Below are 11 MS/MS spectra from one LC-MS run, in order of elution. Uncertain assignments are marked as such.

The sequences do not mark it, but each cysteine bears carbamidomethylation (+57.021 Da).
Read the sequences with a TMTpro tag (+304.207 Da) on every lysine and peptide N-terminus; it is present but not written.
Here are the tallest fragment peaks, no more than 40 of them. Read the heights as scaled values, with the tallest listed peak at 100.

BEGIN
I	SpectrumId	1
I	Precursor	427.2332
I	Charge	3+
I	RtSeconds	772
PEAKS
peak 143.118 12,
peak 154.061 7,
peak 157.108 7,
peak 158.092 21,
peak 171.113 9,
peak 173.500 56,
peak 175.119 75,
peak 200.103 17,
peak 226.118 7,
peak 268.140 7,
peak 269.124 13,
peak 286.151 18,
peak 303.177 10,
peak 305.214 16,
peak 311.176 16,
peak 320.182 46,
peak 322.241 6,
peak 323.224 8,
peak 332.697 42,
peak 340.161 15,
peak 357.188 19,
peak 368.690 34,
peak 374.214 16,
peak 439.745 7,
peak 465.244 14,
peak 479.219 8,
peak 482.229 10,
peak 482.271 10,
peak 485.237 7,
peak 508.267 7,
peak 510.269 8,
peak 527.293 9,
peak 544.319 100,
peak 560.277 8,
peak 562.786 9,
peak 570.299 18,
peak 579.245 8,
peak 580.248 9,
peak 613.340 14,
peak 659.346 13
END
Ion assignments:
544.319 → y5
175.119 → y1
368.690 → b3^2+
158.092 → y1-NH3
357.188 → y3-NH3
286.151 → y2-NH3
200.103 → internal-AQ
311.176 → b2^2+
374.214 → y3
305.214 → whole tag
465.244 → b1
659.346 → y6
143.118 → internal-GL-CO
303.177 → y2
171.113 → internal-GL
527.293 → y5-NH3
157.108 → y1-H2O
Proposed sequence: CRDGLAQR (prob. 90%)
Source protein: Brevican core protein (Bcan, P55068) | Residues: 820-827

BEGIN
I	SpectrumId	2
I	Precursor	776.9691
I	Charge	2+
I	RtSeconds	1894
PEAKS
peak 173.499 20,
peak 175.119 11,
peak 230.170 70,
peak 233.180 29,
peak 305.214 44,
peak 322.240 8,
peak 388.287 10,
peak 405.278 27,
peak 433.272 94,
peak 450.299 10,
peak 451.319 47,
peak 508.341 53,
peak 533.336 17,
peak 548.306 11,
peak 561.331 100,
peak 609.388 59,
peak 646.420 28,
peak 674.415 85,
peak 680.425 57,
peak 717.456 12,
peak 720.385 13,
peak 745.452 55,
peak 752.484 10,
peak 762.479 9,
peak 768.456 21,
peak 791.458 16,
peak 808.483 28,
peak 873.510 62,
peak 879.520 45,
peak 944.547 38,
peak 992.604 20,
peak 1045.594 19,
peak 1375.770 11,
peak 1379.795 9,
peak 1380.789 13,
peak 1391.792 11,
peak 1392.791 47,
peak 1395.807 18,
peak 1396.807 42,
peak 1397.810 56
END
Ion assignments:
561.331 → b2
433.272 → b1
674.415 → b3
451.319 → y1
879.520 → y4
305.214 → whole tag
646.420 → a3
405.278 → a1
768.456 → parent-NH3^2+
992.604 → y5
533.336 → a2
Proposed sequence: QQLLEWK (prob. 35%); anything else (prob. 65%)

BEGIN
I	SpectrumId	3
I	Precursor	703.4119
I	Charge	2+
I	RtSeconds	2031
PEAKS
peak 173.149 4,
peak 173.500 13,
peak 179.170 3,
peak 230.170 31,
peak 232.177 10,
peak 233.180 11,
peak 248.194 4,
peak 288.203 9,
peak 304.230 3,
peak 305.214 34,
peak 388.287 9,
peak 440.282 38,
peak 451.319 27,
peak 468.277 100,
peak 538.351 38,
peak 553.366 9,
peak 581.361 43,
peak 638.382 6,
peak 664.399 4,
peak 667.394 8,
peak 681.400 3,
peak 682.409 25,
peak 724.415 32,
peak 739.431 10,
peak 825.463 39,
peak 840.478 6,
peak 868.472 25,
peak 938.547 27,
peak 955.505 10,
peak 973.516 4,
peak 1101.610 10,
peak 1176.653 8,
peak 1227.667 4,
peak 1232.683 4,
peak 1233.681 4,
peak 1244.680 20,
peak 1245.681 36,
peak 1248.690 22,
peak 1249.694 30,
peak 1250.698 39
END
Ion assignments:
468.277 → b1
581.361 → b2
825.463 → y5
440.282 → a1
305.214 → whole tag
724.415 → y4
451.319 → y1
938.547 → y6
682.409 → b3
955.505 → b6
553.366 → a2
664.399 → b3-H2O
Proposed sequence: YLTSGEK (prob. 30%); anything else (prob. 70%)

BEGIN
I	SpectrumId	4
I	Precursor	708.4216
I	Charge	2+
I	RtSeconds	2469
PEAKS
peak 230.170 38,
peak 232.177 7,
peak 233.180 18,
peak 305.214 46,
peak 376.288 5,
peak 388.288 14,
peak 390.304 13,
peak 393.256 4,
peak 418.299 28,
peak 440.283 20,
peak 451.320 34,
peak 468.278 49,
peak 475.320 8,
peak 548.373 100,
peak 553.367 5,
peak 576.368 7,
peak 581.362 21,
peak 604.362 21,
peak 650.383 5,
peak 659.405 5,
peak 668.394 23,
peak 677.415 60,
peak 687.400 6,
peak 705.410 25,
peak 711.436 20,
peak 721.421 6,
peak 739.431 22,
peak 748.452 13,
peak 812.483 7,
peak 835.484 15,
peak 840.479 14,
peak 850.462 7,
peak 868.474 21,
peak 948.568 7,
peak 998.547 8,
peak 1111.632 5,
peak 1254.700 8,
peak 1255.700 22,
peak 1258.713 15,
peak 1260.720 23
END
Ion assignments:
548.373 → y2
677.415 → a4
305.214 → whole tag
451.320 → y1
418.299 → b1
705.410 → b4
604.362 → b3
868.474 → b5
711.436 → y3
840.479 → a5
390.304 → a1
475.320 → b2
998.547 → y6
850.462 → b5-H2O
576.368 → a3
812.483 → y4
687.400 → b4-H2O
Proposed sequence: LGETYPK (prob. 90%)
Source protein: Aminopeptidase B (Rnpep, O09175) | Residues: 556-562

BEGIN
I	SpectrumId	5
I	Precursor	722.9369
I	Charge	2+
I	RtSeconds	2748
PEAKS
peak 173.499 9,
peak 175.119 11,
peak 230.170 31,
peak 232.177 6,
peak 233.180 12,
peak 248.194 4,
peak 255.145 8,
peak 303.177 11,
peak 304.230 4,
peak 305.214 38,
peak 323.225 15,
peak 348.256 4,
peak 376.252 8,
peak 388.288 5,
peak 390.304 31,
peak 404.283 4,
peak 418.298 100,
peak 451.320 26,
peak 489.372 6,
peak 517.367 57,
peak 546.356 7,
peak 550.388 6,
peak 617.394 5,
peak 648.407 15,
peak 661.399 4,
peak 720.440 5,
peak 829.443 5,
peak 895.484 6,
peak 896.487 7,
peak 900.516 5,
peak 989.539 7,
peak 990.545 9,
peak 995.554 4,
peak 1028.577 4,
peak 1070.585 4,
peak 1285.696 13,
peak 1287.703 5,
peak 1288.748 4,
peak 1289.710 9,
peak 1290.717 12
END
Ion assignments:
418.298 → b1
305.214 → whole tag
390.304 → a1
451.320 → y1
546.356 → b2
550.388 → y2
895.484 → b5
Proposed sequence: IQGYEVK (prob. 55%); anything else (prob. 45%)

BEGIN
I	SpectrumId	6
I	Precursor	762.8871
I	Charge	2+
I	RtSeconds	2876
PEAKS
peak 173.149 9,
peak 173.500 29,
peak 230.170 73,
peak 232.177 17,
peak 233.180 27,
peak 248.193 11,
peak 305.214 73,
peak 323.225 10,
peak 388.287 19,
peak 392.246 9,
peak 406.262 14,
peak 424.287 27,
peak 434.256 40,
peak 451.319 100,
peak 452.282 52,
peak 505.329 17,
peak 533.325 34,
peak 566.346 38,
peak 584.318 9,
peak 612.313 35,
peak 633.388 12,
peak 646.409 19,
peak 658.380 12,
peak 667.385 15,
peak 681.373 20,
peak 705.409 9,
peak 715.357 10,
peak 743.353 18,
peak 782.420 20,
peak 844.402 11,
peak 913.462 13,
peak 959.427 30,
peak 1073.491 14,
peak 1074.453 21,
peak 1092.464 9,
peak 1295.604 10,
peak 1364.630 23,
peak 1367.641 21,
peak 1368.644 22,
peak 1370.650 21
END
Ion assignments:
451.319 → y1
305.214 → whole tag
452.282 → b1
566.346 → y2
612.313 → b2
959.427 → b5
424.287 → a1
1074.453 → b6
1073.491 → y6
913.462 → y5
584.318 → a2
Proposed sequence: FCEAM[Oxidation]DK (prob. 45%); anything else (prob. 55%)

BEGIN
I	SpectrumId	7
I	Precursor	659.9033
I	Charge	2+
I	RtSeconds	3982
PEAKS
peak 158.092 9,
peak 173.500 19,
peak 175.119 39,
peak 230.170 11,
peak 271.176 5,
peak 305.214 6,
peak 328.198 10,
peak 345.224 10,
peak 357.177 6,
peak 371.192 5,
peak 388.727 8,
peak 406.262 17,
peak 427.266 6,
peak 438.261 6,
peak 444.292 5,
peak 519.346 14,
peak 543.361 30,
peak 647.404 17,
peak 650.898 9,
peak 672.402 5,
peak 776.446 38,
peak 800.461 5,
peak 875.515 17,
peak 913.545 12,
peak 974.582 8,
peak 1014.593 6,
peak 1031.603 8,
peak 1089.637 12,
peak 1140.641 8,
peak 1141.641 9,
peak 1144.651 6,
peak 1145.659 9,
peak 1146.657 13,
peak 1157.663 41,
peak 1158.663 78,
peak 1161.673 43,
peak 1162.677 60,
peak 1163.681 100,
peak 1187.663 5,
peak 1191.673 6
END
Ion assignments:
175.119 → y1
647.404 → b3
406.262 → b1
519.346 → b2
913.545 → y8
650.898 → parent-H2O^2+
158.092 → y1-NH3
1031.603 → b7
305.214 → whole tag
271.176 → y2-NH3
800.461 → y7
672.402 → y6
Proposed sequence: TIQLAAELR (prob. 85%); anything else (prob. 15%)
Source protein: SH2 domain containing 3C (Predicted) (Sh2d3c, A6JU82) | Residues: 661-669

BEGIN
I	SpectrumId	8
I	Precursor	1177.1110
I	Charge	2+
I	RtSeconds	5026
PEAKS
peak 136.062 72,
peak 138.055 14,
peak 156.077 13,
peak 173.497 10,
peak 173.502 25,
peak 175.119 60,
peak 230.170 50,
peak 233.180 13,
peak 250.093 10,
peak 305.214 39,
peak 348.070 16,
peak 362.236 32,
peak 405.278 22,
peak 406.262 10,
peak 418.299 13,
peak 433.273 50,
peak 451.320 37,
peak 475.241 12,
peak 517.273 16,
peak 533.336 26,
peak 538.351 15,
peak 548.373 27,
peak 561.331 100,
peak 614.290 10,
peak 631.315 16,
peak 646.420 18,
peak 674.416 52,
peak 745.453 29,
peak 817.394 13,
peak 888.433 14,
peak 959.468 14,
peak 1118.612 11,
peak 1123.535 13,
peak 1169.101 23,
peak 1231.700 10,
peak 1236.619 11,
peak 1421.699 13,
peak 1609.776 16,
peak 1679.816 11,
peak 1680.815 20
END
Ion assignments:
561.331 → b3
175.119 → y1
674.416 → b4
433.273 → b2
305.214 → whole tag
362.236 → b1
745.453 → b5
533.336 → a3
405.278 → a2
1680.815 → y16 isotope
646.420 → a4
631.315 → y6
517.273 → y5
959.468 → y9
888.433 → y8
817.394 → y7
1118.612 → b9
1679.816 → y16
614.290 → y6-NH3
1231.700 → b10
Proposed sequence: GAQIASTGQLYAAWNGGLDR (prob. 99%)
Source protein: Brevican core protein (Bcan, P55068) | Residues: 280-299

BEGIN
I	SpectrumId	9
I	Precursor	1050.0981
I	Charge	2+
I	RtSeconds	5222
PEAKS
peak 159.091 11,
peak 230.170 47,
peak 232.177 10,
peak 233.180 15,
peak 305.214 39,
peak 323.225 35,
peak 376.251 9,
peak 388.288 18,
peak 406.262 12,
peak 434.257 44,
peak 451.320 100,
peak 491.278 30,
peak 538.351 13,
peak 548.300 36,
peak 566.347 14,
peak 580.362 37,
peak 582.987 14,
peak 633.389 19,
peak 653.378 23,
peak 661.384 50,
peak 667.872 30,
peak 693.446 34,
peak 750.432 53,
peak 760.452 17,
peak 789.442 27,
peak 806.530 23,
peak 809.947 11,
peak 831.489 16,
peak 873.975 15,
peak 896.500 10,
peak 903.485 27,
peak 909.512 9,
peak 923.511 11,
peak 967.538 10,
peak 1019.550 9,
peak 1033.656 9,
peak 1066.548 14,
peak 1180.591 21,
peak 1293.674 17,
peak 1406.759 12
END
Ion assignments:
451.320 → y1
661.384 → b3
434.257 → b1
305.214 → whole tag
580.362 → y2
548.300 → b2
693.446 → y3
903.485 → b5
789.442 → b4
806.530 → y4
1180.591 → b7
633.389 → a3
1293.674 → b8
1066.548 → b6
1406.759 → b9
406.262 → a1
1033.656 → y6
Proposed sequence: ENLQNYNLLLEK (prob. 99%)
Source protein: SKI3 subunit of superkiller complex (Skic3, D3ZL50) | Residues: 1314-1325
Further peaks fit a co-eluting peptide: ADIGVAMGIAGSDVSK (2+), giving b2 491.278, y2 538.351, b5 760.452, b6 831.489, y6 896.500, y7 967.538, b8 1019.550

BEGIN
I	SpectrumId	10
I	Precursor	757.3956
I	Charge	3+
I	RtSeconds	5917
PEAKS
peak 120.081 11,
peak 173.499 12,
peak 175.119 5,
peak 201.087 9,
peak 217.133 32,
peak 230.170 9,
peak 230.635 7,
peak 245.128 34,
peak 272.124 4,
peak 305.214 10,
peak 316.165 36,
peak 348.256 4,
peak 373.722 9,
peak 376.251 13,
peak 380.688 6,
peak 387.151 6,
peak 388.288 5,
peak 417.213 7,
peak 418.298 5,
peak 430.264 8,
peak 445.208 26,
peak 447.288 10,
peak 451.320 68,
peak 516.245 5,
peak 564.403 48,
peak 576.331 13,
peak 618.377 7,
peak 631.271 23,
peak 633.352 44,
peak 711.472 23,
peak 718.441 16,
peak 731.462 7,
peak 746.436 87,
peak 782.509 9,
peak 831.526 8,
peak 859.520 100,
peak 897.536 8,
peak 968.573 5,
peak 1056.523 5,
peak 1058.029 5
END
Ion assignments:
120.081 → imm. F
305.214 → whole tag
230.635 → y3^2+
618.377 → b3
731.462 → b4
380.688 → y6^2+
418.298 → b1
175.119 → y1
Proposed sequence: IAELVAAEFFDQGDRER (prob. 65%); anything else (prob. 35%)
Further peaks fit a co-eluting peptide: AAEGLLPFAEADAFLK (3+), giving b2 447.288, y1 451.320, y2 564.403, b3 576.331, b4 633.352, y3 711.472, b5 746.436, y4 782.509, b6 859.520, y5 897.536, y6 968.573

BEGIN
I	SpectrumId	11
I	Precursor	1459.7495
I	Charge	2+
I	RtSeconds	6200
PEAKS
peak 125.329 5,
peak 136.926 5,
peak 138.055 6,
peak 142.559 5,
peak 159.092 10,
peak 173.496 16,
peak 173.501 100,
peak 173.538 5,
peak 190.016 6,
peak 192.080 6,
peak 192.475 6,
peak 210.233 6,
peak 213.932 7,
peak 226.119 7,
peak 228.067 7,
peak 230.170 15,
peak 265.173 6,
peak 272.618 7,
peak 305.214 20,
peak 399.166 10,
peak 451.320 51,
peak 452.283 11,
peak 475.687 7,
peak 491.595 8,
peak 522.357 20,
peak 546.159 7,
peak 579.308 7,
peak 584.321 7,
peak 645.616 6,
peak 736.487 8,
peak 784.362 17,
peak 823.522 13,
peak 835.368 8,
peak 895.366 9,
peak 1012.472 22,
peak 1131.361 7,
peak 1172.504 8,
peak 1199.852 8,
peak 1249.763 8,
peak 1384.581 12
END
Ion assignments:
451.320 → y1
1012.472 → b6
305.214 → whole tag
522.357 → y2
784.362 → b4
823.522 → y5
1384.581 → b9
452.283 → b1
399.166 → internal-PDW
159.092 → imm. W
1172.504 → b7
1249.763 → y9
736.487 → y4
584.321 → a2
Proposed sequence: FCGDLDCPDWVLAEISTLAK (prob. 99%)

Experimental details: The sample was sourced from Rattus norvegicus. Sample conditions: material: whole brain. The proteins had been digested by trypsin. The peptide ions were fragmented by HCD; the mass spectrometer was Orbitrap Fusion.